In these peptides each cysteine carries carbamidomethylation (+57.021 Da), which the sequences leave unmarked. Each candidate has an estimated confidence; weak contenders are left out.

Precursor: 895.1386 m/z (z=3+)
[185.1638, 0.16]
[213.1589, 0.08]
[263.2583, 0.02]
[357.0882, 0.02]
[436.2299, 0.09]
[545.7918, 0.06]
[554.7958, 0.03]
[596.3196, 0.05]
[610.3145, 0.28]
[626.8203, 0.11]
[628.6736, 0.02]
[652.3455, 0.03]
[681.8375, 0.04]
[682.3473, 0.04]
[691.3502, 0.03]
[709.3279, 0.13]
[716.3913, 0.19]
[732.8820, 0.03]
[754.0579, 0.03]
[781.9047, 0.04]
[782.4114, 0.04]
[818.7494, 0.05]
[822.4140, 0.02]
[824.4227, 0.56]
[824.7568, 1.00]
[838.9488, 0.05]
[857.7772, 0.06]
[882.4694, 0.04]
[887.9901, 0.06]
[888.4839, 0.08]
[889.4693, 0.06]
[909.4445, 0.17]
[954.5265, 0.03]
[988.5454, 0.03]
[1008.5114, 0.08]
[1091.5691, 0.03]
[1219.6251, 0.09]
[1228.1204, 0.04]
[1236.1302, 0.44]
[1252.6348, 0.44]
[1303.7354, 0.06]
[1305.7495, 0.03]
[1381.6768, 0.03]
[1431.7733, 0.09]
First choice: LVPDQIRPFVHQ[+0.9840]PFVSLGTDGFGR (70%); or LVPDQ[+0.9840]IRPFVHQPFVSLGTDGFGR (15%)
Localization is not certain.
From protein: Pyruvate dehydrogenase E1 component (aceE, A0A0D8FY29)
What each peak is, assuming the first:
824.7568 y22^3 M+1
824.4227 y22^3
1252.6348 y12
1236.1302 y22^2
716.3913 b12^2
909.4445 y9
185.1638 a2
709.3279 y7
626.8203 y12^2
436.2299 y4
1431.7733 b12
888.4839 b15^2 M+1
1008.5114 y10
213.1589 b2
889.4693 p-17^3
887.9901 b15^2
1381.6768 y13
822.4140 y8

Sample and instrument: Sampled organism(s): Ferrimicrobium acidiphilum DSM 19497. Recorded for this sample: strain: DSM 19497; material: cells. Enzyme: trypsin. Instrument: Orbitrap Fusion (fragmentation by HCD).